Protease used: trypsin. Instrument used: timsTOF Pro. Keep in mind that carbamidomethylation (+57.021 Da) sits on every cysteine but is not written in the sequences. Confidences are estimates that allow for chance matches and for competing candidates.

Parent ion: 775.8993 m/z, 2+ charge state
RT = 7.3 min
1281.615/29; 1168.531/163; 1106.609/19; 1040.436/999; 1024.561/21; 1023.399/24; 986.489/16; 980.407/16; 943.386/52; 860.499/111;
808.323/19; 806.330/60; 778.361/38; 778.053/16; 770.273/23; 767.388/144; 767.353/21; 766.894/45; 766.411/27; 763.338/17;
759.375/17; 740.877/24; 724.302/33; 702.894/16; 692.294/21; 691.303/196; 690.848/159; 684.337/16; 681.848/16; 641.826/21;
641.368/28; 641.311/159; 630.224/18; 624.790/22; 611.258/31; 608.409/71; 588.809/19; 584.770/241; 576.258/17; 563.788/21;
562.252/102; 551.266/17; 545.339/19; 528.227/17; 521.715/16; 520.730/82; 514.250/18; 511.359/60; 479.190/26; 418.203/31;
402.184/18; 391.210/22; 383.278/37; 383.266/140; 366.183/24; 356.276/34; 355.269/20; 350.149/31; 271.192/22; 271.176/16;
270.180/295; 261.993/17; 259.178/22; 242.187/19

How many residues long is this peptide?
The peptide has 14 residues.

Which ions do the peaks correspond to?
* 1040.436 = y9
* 270.180 = b3
* 584.770 = y10^2
* 691.303 = y6
* 1168.531 = y10
* 641.311 = y11^2
* 690.848 = y12^2
* 767.388 = prec-NH3^2
* 383.266 = b4
* 860.499 = b8
* 562.252 = y5
* 520.730 = y9^2
* 608.409 = b6
* 511.359 = b5
* 806.330 = y7
* 943.386 = y8
* 766.894 = prec-H2O^2
* 418.203 = y3
* 1281.615 = y11
* 479.190 = PHDE internal
* 1023.399 = y9-NH3
* 355.269 = a4
* 242.187 = a3
* 576.258 = y10-NH3^2
* 681.848 = y12-H2O^2

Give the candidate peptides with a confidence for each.
AVVIKPHDEGSNER, probability 99%

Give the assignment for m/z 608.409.
The signal at m/z 608.409 is annotated b6: the first 6 residues (AVVIKP), charge 1+.

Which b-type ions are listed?
b3, b4, b5, b6 and b8.